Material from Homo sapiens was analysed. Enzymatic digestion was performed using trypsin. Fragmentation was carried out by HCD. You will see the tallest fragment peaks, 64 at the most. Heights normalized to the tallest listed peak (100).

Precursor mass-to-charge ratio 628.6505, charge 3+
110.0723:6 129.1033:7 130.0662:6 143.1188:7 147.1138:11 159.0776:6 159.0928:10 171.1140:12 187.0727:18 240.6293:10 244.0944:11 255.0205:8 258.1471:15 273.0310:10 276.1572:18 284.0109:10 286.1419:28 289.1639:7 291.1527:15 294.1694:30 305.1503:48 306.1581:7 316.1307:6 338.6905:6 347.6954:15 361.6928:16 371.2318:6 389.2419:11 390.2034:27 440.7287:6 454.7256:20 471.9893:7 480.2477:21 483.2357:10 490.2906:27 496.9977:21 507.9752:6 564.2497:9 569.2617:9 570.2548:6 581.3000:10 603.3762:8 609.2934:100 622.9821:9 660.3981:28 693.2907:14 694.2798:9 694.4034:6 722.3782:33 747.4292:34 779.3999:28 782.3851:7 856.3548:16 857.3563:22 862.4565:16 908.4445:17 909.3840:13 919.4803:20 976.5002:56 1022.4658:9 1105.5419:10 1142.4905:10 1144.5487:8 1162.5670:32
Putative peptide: RHWEIGEGGDSGLTIEK, probability 99%
Modifications: none
Chemical formula: C81H126N24O28
Calculated mass: 1882.9173 Da
Intensity explained: 73%
Cleavages seen: 15 of 16
Organism: Homo sapiens
Assignments:
609.2934 → b4
976.5002 → y10
305.1503 → b4^2
747.4292 → y7
722.3782 → b5
1162.5670 → y12
294.1694 → b2
660.3981 → y6
779.3999 → b6
390.2034 → b6^2
490.2906 → y4
480.2477 → b3
454.7256 → b7^2
919.4803 → y9
187.0727 → internal-GE
276.1572 → y2
908.4445 → b7
361.6928 → b5^2
862.4565 → y8
258.1471 → y2-H2O
171.1140 → internal-IG
389.2419 → y3
244.0944 → internal-GEG
147.1138 → y1
240.6293 → b3^2
1105.5419 → y11
159.0928 → immonium W
581.3000 → a4
483.2357 → b8^2
569.2617 → b10^2
603.3762 → y5
1144.5487 → y12-H2O
143.1188 → internal-IG-CO
129.1033 → y1-H2O
371.2318 → y3-H2O
159.0776 → internal-GE-CO
316.1307 → internal-WE
110.0723 → immonium H